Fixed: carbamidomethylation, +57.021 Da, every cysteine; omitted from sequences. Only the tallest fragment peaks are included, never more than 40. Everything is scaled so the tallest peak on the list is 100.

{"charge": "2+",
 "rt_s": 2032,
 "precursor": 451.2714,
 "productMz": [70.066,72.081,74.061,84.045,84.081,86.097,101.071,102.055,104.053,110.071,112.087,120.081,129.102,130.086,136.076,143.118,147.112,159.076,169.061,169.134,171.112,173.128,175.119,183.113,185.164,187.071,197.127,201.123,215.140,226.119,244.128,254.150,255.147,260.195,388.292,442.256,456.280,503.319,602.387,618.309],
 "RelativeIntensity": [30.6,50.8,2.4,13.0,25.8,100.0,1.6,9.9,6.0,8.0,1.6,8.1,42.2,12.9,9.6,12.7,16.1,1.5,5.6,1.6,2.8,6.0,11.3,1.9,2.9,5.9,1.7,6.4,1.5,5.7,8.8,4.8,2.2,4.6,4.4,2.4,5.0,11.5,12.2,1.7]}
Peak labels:
86.097: imm L/I
72.081: imm V
129.102: y1-H2O
84.081: imm K-NH3
147.112: y1
84.045: imm E-H2O
130.086: y1-NH3
143.118: int(GI-CO)
602.387: y5
503.319: y4
102.055: a1
244.128: int(DK)
187.071: b2
169.061: b2-H2O
456.280: int(IVDK)
260.195: y2
388.292: y3
171.112: int(GI)
159.076: a2
Top hit: EGIVDKIK (prob. 99%)
Modified residues: none; Monoisotopic mass: 900.5280 Da; Precursor error: +0.2 ppm; Cleavages seen: 6 of 7; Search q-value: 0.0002; Protein: Dehydrin HIRD11 (HIRD11, Q9SLJ2); Protein positions: 43-50

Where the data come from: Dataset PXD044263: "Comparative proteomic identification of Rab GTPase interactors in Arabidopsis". The sample derives from Arabidopsis thaliana. Conditions of this sample: strain: Col-0; material: roots; treatment: naphthyl acetic acid; dose: 5 µM; time: 3 days after treatment (17 days growth); medium: 0.3x Murashige and Skoog, 1% sucrose, liquid; extract: anti-GFP co-immunoprecipitation of crosslinked microsomes. The proteins were cleaved with trypsin. Spectra from Q Exactive.